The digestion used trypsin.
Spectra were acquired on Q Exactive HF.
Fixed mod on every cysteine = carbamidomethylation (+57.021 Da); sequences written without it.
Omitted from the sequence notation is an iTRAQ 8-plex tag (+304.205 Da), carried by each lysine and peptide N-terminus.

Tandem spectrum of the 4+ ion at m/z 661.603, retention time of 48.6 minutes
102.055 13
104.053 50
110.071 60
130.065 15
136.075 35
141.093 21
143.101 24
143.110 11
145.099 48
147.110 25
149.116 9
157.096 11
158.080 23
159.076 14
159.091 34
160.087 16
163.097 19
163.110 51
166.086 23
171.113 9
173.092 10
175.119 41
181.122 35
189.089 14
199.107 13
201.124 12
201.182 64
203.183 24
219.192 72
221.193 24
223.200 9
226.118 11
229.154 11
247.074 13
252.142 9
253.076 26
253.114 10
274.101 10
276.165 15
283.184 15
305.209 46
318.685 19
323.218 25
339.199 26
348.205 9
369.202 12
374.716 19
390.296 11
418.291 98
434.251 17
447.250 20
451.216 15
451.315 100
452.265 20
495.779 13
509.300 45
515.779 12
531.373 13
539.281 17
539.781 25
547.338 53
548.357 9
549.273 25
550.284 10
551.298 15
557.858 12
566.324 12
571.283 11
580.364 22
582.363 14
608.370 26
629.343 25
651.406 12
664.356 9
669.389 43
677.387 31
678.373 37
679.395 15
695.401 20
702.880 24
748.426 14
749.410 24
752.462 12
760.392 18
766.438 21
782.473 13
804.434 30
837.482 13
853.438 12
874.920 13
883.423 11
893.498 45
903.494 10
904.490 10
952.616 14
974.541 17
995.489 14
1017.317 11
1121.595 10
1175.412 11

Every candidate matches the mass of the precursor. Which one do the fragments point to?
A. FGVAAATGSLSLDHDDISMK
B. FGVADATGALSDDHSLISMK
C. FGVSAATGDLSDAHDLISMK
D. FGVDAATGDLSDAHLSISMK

Choice C, FGVSAATGDLSDAHDLISMK. For the b and y ions, the match counts are 7 for A, 8 for B, 11 for C and 6 for D.

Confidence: 0.99
Assigned peaks: immonium M (104.053), immonium H (110.071), int(TGD) (274.101), intact tag (305.209), y1 (451.315), b2 (509.300), y12^3 (550.284), b3 (608.370), y3 (669.389), b4-H2O (677.387), b4 (695.401), b5-H2O (748.426), b5 (766.438), y4 (782.473), b6 (837.482), y13^2 (853.438), b15^2 (874.920)